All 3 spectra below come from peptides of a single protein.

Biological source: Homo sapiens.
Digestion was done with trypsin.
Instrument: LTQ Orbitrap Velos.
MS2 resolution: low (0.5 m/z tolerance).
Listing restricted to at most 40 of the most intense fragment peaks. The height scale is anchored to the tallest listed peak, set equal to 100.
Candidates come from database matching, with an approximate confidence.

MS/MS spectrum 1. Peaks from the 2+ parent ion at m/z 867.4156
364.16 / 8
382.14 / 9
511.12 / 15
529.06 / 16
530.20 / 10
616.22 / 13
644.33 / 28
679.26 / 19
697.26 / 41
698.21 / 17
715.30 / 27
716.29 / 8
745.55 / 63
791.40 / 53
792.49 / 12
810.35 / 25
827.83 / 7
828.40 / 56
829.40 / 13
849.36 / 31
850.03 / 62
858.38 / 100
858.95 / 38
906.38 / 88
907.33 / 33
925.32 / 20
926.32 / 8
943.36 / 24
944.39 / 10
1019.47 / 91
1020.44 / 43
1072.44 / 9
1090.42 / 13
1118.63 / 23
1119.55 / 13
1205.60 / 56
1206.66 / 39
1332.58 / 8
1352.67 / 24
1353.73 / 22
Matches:
- EDHFSVIDFNQNIR - confident
Marked peaks:
y5	644.33
y6	791.40
y7	906.38
y8	1019.47
y9	1118.63
y10	1205.60
y11	1352.67
y12^2+	745.55
b3	382.14
b4	529.06
b5	616.22
b6	715.30
b7	828.40
b8	943.36
b9	1090.42
b11	1332.58
b3-18	364.16
b4-18	511.12
b6-18	697.26
b7-18	810.35
b8-18	925.32
b9-18	1072.44
precursor-18^2+	858.38
b6-18 isotope	698.21
b6 isotope	716.29
y6 isotope	792.49
b7 isotope	829.40
y7 isotope	907.33
b8 isotope	944.39
y8 isotope	1020.44
y9 isotope	1119.55
y10 isotope	1206.66
y11 isotope	1353.73

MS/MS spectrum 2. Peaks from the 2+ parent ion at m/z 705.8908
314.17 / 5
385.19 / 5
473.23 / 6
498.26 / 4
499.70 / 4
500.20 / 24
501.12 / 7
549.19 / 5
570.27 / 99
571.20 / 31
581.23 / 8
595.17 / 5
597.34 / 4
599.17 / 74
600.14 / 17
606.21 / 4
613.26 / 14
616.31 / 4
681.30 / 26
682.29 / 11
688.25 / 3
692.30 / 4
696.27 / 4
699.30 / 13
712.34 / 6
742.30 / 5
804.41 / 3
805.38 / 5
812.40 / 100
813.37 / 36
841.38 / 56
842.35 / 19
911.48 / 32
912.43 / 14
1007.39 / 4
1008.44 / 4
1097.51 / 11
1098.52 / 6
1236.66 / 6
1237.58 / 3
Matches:
- VDVWVIEPQGLR - confident
Marked peaks:
y4	473.23
y5	570.27
y6	699.30
y7	812.40
y8	911.48
y9	1097.51
y9^2+	549.19
b3	314.17
b4	500.20
b5	599.17
b6	712.34
b7	841.38
b11	1236.66
y6-18	681.30
b5-18	581.23
b4 isotope	501.12
y5 isotope	571.20
b5 isotope	600.14
y7 isotope	813.37
b7 isotope	842.35
y8 isotope	912.43
y9 isotope	1098.52
b11 isotope	1237.58

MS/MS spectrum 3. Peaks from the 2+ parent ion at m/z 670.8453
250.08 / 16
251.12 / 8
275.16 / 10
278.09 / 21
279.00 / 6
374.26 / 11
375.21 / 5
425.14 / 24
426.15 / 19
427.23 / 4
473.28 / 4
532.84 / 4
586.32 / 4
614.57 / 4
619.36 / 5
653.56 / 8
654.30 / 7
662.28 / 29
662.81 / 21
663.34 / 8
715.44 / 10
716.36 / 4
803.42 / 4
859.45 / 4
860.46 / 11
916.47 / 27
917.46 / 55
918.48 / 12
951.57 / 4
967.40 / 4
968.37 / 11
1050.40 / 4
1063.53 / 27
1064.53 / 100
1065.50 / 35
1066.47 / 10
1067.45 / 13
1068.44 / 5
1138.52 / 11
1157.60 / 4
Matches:
- NYFGGSEIVVAGK - confident
Marked peaks:
y3	275.16
y4	374.26
y5	473.28
y6	586.32
y7	715.44
y9	859.45
y10	916.47
y11	1063.53
b2	278.09
b3	425.14
b9	967.40
a2	250.08
precursor-17^2+	662.81
y7 isotope	716.36

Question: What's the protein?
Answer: Inter-alpha-trypsin inhibitor heavy chain H2 (ITIH2, P19823).

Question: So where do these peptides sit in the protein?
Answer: VDVWVIEPQGLR (211-222), EDHFSVIDFNQNIR (343-356), NYFGGSEIVVAGK (520-532).

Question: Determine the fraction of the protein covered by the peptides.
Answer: Sequence coverage is 4% (39 of 946 residues).